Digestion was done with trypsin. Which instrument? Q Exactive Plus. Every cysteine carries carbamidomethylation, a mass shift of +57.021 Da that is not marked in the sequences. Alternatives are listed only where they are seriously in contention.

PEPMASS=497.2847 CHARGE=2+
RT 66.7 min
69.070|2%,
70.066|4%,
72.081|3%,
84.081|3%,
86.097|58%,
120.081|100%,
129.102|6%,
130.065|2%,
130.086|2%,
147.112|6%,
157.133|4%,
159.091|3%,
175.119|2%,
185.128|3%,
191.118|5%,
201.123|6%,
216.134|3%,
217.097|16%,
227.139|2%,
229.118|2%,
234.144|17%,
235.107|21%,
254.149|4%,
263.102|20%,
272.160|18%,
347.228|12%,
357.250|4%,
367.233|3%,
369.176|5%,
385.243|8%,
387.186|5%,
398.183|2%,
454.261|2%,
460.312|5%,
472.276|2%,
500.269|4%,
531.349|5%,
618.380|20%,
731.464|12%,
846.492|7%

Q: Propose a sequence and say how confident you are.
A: FDISALLSK
P(correct): 0.99

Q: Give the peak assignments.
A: 120.081: imm F, 86.097: imm L/I, 235.107: a2, 263.102: b2, 618.380: y6, 272.160: internal-ISA, 234.144: y2, 731.464: y7, 347.228: y3, 385.243: internal-ISAL, 846.492: y8, 147.112: y1, 201.123: internal-IS, 129.102: y1-H2O, 531.349: y5, 387.186: internal-DISA, 460.312: y4, 254.149: internal-ISA-H2O, 157.133: internal-AL-CO, 216.134: y2-H2O, 84.081: imm K-NH3, 185.128: internal-AL, 130.086: y1-NH3, 229.118: internal-DI

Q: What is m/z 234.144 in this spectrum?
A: The ion observed at m/z 234.144 is y2. It represents the last 2 residues (SK), charge 1+.

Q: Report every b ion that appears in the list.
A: b2.

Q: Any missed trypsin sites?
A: It has none.